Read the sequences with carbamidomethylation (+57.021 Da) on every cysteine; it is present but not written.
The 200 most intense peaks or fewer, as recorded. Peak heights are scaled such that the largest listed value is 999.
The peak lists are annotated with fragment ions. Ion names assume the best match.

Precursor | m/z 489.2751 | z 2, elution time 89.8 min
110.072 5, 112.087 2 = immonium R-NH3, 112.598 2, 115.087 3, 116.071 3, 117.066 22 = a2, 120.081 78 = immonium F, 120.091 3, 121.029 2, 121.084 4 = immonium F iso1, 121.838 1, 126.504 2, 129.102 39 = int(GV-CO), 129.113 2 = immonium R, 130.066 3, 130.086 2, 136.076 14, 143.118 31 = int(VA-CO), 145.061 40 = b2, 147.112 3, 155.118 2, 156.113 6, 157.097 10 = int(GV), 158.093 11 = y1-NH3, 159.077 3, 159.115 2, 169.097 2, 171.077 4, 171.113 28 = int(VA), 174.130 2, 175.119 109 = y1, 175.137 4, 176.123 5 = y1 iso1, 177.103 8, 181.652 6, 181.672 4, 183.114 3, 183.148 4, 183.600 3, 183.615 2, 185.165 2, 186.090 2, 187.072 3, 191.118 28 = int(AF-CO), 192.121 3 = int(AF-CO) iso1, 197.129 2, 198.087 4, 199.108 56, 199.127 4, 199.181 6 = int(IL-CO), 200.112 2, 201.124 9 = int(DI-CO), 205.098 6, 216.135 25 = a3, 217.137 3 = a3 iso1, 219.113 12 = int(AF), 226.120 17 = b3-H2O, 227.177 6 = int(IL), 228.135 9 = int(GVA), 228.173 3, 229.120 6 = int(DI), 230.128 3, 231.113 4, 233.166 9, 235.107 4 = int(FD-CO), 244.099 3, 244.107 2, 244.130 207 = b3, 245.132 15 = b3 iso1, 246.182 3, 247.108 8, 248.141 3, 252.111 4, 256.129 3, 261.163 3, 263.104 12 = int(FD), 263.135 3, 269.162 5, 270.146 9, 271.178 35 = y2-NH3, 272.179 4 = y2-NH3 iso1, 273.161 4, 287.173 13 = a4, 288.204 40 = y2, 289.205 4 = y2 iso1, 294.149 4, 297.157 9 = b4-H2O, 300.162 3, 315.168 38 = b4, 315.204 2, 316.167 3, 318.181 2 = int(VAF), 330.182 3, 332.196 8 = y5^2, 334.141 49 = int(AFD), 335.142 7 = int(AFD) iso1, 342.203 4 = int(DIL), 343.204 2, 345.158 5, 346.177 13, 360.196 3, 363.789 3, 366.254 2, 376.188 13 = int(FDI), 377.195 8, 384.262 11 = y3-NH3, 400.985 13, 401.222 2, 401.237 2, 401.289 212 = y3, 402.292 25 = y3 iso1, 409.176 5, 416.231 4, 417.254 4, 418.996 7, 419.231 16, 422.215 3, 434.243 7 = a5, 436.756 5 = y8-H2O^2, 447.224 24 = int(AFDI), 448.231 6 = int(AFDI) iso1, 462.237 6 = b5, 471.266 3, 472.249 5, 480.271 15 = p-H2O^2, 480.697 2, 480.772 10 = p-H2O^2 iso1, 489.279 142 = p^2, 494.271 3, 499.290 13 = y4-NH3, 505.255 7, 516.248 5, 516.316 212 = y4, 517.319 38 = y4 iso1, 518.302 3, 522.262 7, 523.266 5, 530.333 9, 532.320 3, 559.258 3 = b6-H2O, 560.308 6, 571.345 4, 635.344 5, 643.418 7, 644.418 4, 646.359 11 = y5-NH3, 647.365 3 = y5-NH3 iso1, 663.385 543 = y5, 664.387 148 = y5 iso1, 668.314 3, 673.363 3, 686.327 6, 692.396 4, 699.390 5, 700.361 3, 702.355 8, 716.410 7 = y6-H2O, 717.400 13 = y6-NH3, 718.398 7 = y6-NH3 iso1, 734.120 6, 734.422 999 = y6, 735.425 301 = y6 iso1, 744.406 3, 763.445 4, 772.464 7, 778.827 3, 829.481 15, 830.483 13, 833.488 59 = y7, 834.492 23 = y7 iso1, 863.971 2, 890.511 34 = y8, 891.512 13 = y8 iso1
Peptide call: SGVAFDILR
Confidence: near certain
Mods: none
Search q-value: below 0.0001
From protein: Cysteine--tRNA ligase (cysS, P9WFW1)
Residues: 48-56
Observed mass: 976.536 Da
Order not fixed by the main ion series: none
Looks chimeric with: HNGITYFLLDM[+15.9949]K (3+, m/z 489.92): 147.112 = y1 | 252.111 = b2 | 294.149 = y2 | 409.176 = y3 | 422.215 = b4 | 522.262 = y4 | 523.266 = b5 | 635.344 = y5 | 686.327 = b6

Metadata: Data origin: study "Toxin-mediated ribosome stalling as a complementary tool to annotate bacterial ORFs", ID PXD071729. The sample comes from Mycobacterium tuberculosis H37Rv. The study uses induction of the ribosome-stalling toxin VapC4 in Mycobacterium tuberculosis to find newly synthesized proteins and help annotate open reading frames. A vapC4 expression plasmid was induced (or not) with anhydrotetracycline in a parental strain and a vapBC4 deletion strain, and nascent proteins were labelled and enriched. The proteins were cleaved with trypsin. Note that the instrument was Orbitrap Eclipse.